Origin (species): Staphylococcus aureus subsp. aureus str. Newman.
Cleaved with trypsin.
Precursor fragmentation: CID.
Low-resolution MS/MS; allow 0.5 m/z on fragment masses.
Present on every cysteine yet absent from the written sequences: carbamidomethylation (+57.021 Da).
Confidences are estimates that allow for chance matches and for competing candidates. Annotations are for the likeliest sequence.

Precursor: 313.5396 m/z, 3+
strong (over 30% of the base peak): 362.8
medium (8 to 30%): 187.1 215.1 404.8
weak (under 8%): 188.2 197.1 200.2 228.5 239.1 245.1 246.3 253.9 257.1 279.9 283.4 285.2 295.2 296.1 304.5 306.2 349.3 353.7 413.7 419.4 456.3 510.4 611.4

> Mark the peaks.
187.1  a2 or y3++
215.1  b2 or b4++
353.7  y6-H2O++
362.8  y6++
419.4  y7++

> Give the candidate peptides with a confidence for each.
TIITHILK
Confidence: high
Close rivals: none

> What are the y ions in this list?
y6 and y7.

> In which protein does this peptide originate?
D-3-phosphoglycerate dehydrogenase (serA, A0A0H3KDB7), residues 372 to 379.